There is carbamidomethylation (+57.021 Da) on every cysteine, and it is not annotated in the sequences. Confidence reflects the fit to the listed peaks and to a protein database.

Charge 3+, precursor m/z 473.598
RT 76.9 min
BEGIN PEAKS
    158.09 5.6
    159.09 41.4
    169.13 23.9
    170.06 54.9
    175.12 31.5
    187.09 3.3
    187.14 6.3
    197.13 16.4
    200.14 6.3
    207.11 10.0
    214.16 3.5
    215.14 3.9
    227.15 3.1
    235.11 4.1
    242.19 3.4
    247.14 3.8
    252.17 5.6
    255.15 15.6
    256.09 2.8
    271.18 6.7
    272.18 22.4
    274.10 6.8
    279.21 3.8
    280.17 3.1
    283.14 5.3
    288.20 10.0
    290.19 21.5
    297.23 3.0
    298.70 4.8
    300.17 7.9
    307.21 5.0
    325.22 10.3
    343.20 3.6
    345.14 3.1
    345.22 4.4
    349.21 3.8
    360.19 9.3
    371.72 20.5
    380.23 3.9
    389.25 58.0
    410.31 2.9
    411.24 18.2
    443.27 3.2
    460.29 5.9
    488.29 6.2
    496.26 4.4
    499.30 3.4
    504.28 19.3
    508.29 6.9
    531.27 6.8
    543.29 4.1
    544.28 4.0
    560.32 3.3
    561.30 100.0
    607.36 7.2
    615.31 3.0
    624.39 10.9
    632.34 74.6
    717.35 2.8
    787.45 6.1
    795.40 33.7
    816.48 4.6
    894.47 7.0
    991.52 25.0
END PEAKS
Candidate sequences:
1) WLKPVYAGDTLR (very strong, 99%)
Formula: C67H103N17O17; Calculated mass: 1417.7718 Da; Share of listed intensity explained: 74%; Taxon: Ruegeria pomeroyi
Annotated peaks:
- 158.09: y1-NH3
- 159.09: imm(W)
- 169.13: int(PV-CO)
- 175.12: y1
- 187.14: int(TL-CO)
- 197.13: int(PV)
- 207.11: int(YA-CO)
- 215.14: int(TL)
- 235.11: int(YA)
- 242.19: int(LK)
- 256.09: int(GDT-H2O)
- 271.18: y2-NH3
- 272.18: a2
- 274.10: int(GDT)
- 288.20: y2
- 300.17: b2
- 325.22: int(KPV)
- 345.14: int(AGDT)
- 360.19: int(PVY)
- 389.25: y3
- 411.24: b3-NH3
- 496.26: y9++
- 504.28: y4
- 508.29: b4-NH3
- 543.29: y5-H2O
- 544.28: y5-NH3
- 560.32: y10++
- 561.30: y5
- 607.36: b5-NH3
- 615.31: y6-NH3
- 624.39: b5
- 632.34: y6
- 787.45: b6
- 795.40: y7
- 894.47: y8
- 991.52: y9

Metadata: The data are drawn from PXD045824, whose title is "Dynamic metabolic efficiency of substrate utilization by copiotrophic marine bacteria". Organisms in this study: Alteromonas macleodii and Ruegeria pomeroyi DSS-3. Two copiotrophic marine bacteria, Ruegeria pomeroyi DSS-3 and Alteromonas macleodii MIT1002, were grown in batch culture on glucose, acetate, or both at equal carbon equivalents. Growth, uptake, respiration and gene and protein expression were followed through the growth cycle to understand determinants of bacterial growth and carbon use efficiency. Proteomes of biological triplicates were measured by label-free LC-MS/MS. Peptides were produced with trypsin as the protease. Acquired on Orbitrap Fusion.